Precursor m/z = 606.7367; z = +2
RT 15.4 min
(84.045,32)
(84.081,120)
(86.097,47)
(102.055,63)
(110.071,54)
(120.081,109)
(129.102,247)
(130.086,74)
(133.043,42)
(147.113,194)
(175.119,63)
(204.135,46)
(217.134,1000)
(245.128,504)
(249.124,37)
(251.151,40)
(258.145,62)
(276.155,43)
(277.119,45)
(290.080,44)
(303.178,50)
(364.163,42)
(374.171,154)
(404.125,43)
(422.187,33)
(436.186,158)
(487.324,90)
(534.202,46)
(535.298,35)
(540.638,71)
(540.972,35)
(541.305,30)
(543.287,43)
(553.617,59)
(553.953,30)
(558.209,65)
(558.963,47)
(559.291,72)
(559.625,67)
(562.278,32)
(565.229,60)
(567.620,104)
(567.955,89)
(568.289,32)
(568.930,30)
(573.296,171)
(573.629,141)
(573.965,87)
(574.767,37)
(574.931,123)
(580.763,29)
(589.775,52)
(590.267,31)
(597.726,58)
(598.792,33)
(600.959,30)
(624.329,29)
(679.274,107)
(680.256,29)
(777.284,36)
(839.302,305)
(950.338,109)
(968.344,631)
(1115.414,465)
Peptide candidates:
- PFEC(+57.02)NEC(+57.02)EK | moderate
- PFQ(+0.98)C(+57.02)NEC(+57.02)EK | very low
Measured neutral mass: 1211.459 Da
Identified fragments (first sequence): 147.113 y1 +K, 276.155 y2 +E, 436.186 y3 +C(+57.02), 565.229 y4 +E, 679.274 y5 +N, 839.302 y6 +C(+57.02), 968.344 y7 +E, 1115.414 y8 +F, 558.209 y8 2+, 245.128 b2 +PF, 374.171 b3 +E, 534.202 b4 +C(+57.02), 777.284 b6 +NE, 129.102 y1-H2O, 130.086 y1-NH3, 258.145 y2-H2O, 950.338 y7-H2O, 217.134 a2, 597.726 precursor-H2O 2+, 249.124 internal-FE-CO, 277.119 internal-FE, 290.080 internal-EC(+57.02), 404.125 internal-EC(+57.02)N, 84.045 imm E-H2O, 84.081 imm K-NH3, 102.055 imm E, 120.081 imm F, 133.043 imm C(cam)

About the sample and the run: This one is from Homo sapiens. Conditions of this sample: strain: U2OS; treatment: untreated; time: 0 h; extract: His10-SUMO-2 conjugate purification (denaturing). Enzyme: trypsin. MS/MS fragmentation: HCD.